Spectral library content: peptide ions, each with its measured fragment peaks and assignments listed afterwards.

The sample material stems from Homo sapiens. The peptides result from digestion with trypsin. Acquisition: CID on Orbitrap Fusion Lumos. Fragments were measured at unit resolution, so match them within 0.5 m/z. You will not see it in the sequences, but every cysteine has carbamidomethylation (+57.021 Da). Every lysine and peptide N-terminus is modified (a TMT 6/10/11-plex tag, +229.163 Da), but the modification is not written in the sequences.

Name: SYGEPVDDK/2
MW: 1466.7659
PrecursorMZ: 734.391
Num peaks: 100
230.18 17
274.16 3
289.22 2 a1
317.17 15 b1
376.25 87 y1
377.29 3 y1 13C
452.27 10 a2
462.26 2 b2-H2O
463.29 3
473.28 5 y2-H2O
480.20 13 b2
490.25 6
491.26 76 y2
537.32 10 b3
555.68 3
571.22 4
588.50 3
597.70 3
604.32 4
605.18 3
606.29 11 y3
619.43 3
620.35 3
627.64 3
633.10 5
638.32 18 a4
644.30 3
645.26 2
647.53 5
655.19 4
656.39 5
657.37 3
659.42 6
661.47 4
662.68 3
666.33 100 b4
667.22 3 b4 13C
668.22 5
670.28 5
674.22 3
680.65 2
683.24 3
684.30 3
686.30 3
688.50 2
689.51 4
690.57 4
693.09 5
695.68 4
698.32 9
701.41 11
702.28 22
703.17 6
705.20 3
706.46 2
711.39 9
713.23 7
714.14 5
716.40 16
717.41 7
719.86 38
724.62 3
725.48 51 prec-H2O++
728.27 2
801.38 3
802.46 97 y5
809.58 4
814.13 3
820.90 3
834.33 5
862.48 9 b6
864.35 2
913.56 6
931.56 5 y6
935.88 2
959.33 2
976.42 3
977.54 98 b7
978.58 3 b7 13C
986.37 3
988.44 22 y7
995.53 3
1022.25 6
1022.89 3
1041.32 2
1074.56 3 b8-H2O
1092.48 86 b8
1093.45 7 b8 13C
1110.48 10
1151.55 20 y8
1194.54 3
1220.70 2
1238.59 14
1292.53 8
1293.50 4
1309.64 20
1310.62 22
1311.59 11
1312.62 18
1313.67 17
Probability: 99%